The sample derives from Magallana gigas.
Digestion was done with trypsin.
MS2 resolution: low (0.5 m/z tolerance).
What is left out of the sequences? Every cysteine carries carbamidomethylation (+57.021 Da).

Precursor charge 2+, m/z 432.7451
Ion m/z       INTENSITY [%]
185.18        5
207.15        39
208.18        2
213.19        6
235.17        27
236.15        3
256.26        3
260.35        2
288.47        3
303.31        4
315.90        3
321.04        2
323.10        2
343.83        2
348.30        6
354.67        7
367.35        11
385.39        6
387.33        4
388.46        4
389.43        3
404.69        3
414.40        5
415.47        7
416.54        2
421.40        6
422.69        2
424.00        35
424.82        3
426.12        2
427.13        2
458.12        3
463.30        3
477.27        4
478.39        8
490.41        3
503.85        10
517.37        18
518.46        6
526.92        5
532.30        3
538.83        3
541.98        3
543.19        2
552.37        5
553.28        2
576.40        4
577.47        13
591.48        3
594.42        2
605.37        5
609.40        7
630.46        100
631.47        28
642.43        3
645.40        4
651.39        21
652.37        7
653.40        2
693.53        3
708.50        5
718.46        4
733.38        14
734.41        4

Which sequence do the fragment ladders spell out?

The precursor appears at m/z 432.7451 with charge 2+; its neutral mass is 863.476 Da.

Reading the y ions from the C-terminus, with water plus a proton (19.018) as the start:
y2 260.35: +241.33 = a mass that would fit K/Q + L/I
y4 517.37: +257.02 = a mass that would fit A + W, or C(+57.02) + P, or E + K/Q, or R + T
y5 630.46: +113.09 = L/I
MH+ minus the last y ion: 234.02 = a mass that would fit A + Y, or F + S, or H + P, or M(+15.99) + S

The b series goes from the N-terminus, and its starting value is a proton (1.007):
b2 235.17: +234.16 = a mass that would fit A + Y, or F + S, or H + P, or M(+15.99) + S
b3 348.30: +113.13 = L/I
b4 477.27: +128.97 = E
b5 605.37: +128.10 = K/Q
b6 718.46: +113.09 = L/I
From the last b ion to the whole peptide (MH+ - H2O): 128.01 = K/Q

These steps get as far as [234.16]LE(K/Q)L(K/Q), leaving the gaps open. Leu and Ile weigh the same, so both are written L.

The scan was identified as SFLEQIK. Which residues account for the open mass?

- SF: calculated 234.100, observed 234.16
Whole peptide: calculated 863.475 Da, measured 863.476.

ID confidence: 98%
Explained peaks:
207.15 a2
235.17 b2
260.35 y2
348.30 b3
424.00 parent-H2O^2
477.27 b4
517.37 y4
518.46 y4 iso1
605.37 b5
630.46 y5
631.47 y5 iso1
718.46 b6